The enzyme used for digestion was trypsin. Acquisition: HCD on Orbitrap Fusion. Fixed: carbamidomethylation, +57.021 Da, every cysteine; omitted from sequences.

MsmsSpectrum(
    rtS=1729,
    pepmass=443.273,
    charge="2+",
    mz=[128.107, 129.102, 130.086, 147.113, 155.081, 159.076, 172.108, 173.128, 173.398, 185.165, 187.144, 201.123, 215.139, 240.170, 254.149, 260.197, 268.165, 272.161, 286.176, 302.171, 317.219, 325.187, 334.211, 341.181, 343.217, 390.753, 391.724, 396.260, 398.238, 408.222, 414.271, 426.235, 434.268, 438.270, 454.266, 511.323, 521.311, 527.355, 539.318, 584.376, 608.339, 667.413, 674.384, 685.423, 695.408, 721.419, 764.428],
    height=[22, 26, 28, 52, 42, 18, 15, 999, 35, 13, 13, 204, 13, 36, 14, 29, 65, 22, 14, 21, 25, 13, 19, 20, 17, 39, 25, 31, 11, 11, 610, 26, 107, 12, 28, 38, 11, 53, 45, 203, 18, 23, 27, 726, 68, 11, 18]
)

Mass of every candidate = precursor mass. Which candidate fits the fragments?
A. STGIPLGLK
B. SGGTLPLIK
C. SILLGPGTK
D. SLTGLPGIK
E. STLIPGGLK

The peptide is SLTGLPGIK (D). Matching the b and y ions to the spectrum gives 4 for A, 2 for B, 4 for C, 10 for D and 5 for E.

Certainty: secure, 99%
Peak assignments:
ion	m/z
y1-H2O	129.102
y1-NH3	130.086
y1	147.113
internal PG	155.081
internal TG	159.076
a2	173.128
internal LT-CO	187.144
b2	201.123
internal LT	215.139
internal LTG-H2O	254.149
y2	260.197
internal GLP	268.165
internal LTG	272.161
b3	302.171
y3	317.219
internal GLPG	325.187
y7-H2O^2+	334.211
b4-H2O	341.181
y7^2+	343.217
y8-H2O^2+	390.753
y4-H2O	396.260
y4	414.271
precursor-H2O^2+	434.268
b5-H2O	454.266
y5	527.355
y6	584.376
b7-H2O	608.339
y7-H2O	667.413
y7	685.423
b8-H2O	721.419